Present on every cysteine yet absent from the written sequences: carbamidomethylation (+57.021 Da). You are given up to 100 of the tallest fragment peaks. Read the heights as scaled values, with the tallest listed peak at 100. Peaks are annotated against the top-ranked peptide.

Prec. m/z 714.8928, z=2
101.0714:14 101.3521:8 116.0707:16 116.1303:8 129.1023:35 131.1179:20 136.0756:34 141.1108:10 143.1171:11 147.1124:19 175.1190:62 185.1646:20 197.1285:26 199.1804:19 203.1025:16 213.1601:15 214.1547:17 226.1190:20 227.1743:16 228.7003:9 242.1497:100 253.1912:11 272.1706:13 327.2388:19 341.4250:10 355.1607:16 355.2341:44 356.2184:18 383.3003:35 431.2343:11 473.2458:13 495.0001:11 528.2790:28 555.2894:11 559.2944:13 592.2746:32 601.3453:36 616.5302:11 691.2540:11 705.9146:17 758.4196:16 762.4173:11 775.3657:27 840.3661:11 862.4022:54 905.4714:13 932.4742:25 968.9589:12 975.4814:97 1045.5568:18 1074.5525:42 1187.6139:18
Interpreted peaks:
175.1190,y1
431.2343,y3
559.2944,y4
775.3657,y6
862.4022,y7
975.4814,y8
1074.5525,y9
242.1497,b3
355.2341,b4
214.1547,a3
327.2388,a4
101.0714,immonium Q
Proposed peptides:
#1 AAVLVLSSEQQQR, very strong, 99%
PTMs: none | Chemical formula: C60H105N19O21 | Precursor mass error: -1.5 ppm | Intensity explained: 42% | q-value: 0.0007

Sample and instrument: For digestion, trypsin was used. Peptides were fragmented with HCD and the spectra were recorded on Q Exactive.